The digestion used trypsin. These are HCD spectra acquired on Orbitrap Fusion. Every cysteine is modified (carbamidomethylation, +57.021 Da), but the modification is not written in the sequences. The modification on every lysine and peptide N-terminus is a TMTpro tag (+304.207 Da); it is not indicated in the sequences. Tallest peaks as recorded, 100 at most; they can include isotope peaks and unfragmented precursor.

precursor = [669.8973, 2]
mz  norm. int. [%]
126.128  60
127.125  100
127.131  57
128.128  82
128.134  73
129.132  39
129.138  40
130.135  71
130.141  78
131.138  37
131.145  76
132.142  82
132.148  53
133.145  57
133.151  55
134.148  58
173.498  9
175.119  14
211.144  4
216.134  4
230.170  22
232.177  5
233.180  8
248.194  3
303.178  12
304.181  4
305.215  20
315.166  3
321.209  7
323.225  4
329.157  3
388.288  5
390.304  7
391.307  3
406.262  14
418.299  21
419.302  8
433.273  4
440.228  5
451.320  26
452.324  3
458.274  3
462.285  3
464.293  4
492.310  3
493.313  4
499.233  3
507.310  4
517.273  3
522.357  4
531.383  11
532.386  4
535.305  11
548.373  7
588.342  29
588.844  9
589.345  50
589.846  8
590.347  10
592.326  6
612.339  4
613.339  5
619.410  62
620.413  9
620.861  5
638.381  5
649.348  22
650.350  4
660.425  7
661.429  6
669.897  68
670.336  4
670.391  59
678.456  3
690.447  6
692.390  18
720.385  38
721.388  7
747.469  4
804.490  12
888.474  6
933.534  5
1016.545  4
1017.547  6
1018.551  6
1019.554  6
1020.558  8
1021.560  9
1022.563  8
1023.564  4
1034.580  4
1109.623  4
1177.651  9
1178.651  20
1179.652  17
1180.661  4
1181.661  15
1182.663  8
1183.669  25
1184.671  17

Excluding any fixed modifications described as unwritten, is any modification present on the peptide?
None to report.

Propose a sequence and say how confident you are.
TEGGAPAK - 99%

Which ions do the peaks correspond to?
451.32 (y1), 522.36 (y2), 619.41 (y3), 690.45 (y4), 747.47 (y5), 804.49 (y6), 933.53 (y7), 406.26 (b1), 535.31 (b2), 592.33 (b3), 649.35 (b4), 720.39 (b5), 888.47 (b7), 507.31 (a2), 692.39 (a5), 669.90 (p^2), 305.22 (whole tag), 126.13 (reporter), 127.13 (reporter), 127.13 (reporter), 128.13 (reporter), 128.13 (reporter), 129.13 (reporter), 129.14 (reporter), 130.14 (reporter), 130.14 (reporter), 131.14 (reporter), 131.15 (reporter), 132.14 (reporter), 132.15 (reporter), 133.15 (reporter), 133.15 (reporter), 134.15 (reporter), 452.32 (y1 isotope), 620.41 (y3 isotope), 650.35 (b4 isotope), 721.39 (b5 isotope)